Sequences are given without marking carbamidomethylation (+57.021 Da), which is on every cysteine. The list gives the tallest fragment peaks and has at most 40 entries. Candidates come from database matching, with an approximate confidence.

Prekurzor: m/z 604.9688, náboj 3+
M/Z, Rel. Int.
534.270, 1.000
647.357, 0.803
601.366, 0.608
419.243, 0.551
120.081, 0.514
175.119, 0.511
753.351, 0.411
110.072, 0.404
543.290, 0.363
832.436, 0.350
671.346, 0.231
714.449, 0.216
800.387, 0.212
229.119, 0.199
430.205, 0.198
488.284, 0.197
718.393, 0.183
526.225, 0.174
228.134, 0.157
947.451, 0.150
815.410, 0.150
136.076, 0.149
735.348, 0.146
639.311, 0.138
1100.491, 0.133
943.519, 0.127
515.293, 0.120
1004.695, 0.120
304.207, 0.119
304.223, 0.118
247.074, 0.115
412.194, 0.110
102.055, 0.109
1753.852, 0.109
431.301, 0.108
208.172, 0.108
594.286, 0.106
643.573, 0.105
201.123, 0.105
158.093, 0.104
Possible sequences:
* GTHTEINLDNAIDMIR	high, 99%
Mods: none; Explained intensity: 59%; Cleavages seen: 10 of 15; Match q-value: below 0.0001; From protein: NAD(P) transhydrogenase, mitochondrial (NNT, Q13423); Protein positions: 907-922
Fragment ions:
102.055: imm E
110.072: imm H
158.093: y1-NH3
175.119: y1
201.123: int. LD-CO
228.134: int. IN
229.119: int. LD
247.074: int. DM
419.243: y3
526.225: b5
534.270: y4
639.311: b6
647.357: y5
718.393: y6
735.348: b7-H2O
753.351: b7
815.410: y7-NH3
832.436: y7
947.451: y8

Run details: Sample origin: Homo sapiens. The sample: material: brain microvessels; extract: tryptic peptides (FASP). The proteins underwent trypsin digestion. Acquisition: HCD on Q Exactive HF.